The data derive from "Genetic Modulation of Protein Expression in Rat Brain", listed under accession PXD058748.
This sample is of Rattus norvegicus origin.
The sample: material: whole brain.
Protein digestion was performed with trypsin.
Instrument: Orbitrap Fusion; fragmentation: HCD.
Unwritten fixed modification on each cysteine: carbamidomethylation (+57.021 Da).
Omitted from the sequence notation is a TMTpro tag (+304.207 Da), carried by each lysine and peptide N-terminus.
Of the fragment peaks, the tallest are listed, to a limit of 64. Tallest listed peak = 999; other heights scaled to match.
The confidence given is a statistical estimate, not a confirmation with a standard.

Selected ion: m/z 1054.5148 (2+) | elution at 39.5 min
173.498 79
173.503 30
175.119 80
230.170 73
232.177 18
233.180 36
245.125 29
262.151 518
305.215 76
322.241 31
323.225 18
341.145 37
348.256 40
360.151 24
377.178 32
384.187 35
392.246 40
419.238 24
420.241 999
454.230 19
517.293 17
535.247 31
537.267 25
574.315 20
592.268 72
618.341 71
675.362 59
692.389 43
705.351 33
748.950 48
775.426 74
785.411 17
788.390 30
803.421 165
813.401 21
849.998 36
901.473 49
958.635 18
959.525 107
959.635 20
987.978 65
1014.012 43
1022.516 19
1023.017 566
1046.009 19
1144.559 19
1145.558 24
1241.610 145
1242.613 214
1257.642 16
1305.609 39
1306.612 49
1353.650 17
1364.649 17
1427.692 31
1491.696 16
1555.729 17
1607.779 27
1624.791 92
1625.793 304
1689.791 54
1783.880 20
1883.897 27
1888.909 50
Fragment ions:
mz,ion
175.119,y1+
245.125,y2-NH3+
262.151,y2+
305.215,intact tag
341.145,internal PGGE
360.151,y3-NH3+
377.178,y3+
384.187,internal PTGQ
392.246,a1+
420.241,b1+
454.230,internal PGGEL
517.293,b2+
535.247,y5+
592.268,y6+
618.341,b3+
675.362,b4+
705.351,y7+
775.426,a5+
785.411,b5-H2O+
788.390,y8-CH4SO+
803.421,b5+
901.473,y9-CH4SO+
1022.516,p-CH4SO++
1046.009,p-NH3++
1144.559,y12-CH4SO+
1145.558,y12-CH4SO+ M+1
1241.610,y13-CH4SO+
1242.613,y13-CH4SO+ M+1
1305.609,y13+
1306.612,y13+ M+1
1624.791,y17-CH4SO+
Call: DPTGQPGGELM(ox)LGGTDSR, confident
Modifications: oxidation on M11; Formula: C80[13C]7H143N23[15N]2O33S; Explained intensity: 61%; Bonds covered: 11 of 17; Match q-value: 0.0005; Protein: Cathepsin D (Ctsd, P24268); Taxon: Rattus norvegicus; Neutral mass: 2107.015 Da; Order not fixed by the main ion series: P6-M11, G14-T15